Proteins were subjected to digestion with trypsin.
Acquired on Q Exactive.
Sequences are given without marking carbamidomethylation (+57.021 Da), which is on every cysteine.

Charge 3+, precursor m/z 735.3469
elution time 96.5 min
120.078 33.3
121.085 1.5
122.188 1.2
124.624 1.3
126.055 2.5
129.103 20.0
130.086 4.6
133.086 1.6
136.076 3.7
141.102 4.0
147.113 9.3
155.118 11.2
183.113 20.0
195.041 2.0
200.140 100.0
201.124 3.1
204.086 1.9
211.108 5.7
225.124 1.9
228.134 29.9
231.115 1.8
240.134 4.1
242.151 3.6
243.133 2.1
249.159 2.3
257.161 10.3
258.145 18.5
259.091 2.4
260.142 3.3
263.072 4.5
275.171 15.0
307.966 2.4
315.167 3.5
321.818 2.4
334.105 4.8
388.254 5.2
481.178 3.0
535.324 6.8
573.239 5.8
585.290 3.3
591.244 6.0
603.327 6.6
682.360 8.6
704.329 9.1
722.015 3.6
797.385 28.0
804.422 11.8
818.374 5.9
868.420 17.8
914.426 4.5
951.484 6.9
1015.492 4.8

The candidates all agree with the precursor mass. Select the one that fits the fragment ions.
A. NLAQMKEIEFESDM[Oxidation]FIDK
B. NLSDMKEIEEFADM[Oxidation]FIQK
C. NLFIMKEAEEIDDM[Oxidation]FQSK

Selected: B, NLSDMKEIEEFADM[Oxidation]FIQK. b and y ion matches: 2 for A, 12 for B and 2 for C.

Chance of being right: 99%
Annotation: 129.103 y1-H2O | 130.086 y1-NH3 | 147.113 y1 | 183.113 int LS-H2O | 200.140 a2 | 201.124 int LS | 211.108 b2-NH3 | 225.124 int EI-H2O | 228.134 b2 | 242.151 int IQ | 243.133 int EI | 257.161 y2-H2O | 258.145 y2-NH3 | 259.091 int EE | 260.142 int MK | 263.072 int DM[Oxidation] | 275.171 y2 | 315.167 b3 | 334.105 int SDM | 388.254 y3 | 481.178 int FADM[Oxidation] | 535.324 y4 | 682.360 y5 | 704.329 b12 2+ | 797.385 y6 | 804.422 y7-CH4SO | 818.374 b7 | 868.420 y7 | 914.426 b8-NH3 | 1015.492 y8